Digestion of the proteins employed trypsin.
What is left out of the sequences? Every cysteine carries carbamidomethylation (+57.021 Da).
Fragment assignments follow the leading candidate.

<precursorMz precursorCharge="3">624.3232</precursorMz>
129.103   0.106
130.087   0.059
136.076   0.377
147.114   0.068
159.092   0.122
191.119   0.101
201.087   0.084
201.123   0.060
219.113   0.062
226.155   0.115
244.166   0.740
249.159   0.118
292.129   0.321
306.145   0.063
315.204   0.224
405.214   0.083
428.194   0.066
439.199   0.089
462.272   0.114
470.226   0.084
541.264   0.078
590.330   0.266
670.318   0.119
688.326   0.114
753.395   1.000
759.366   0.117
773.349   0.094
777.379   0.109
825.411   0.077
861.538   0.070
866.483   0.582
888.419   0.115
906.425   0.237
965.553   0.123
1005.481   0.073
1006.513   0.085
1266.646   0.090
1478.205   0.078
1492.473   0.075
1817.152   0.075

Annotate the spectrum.
147.114 -> y1+; 244.166 -> y2+; 315.204 -> y3+; 462.272 -> y4+; 590.330 -> y5+; 753.395 -> y6+; 866.483 -> y7+; 965.553 -> y8+; 219.113 -> b2+; 306.145 -> b3+; 777.379 -> b8+; 906.425 -> b9+; 1005.481 -> b10+; 129.103 -> y1-H2O+; 130.087 -> y1-NH3+; 226.155 -> y2-H2O+; 688.326 -> b7-H2O+; 759.366 -> b8-H2O+; 888.419 -> b9-H2O+; 191.119 -> a2+; 201.087 -> int AE; 201.123 -> int SL; 292.129 -> int YQ; 405.214 -> int LYQ; 439.199 -> int YQF; 136.076 -> immonium Y

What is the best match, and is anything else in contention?
FASLESAAEVLYQFAPK (99%)

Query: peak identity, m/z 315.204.
For m/z 315.204, the assignment is y3+: the last 3 residues (APK), charge 1+.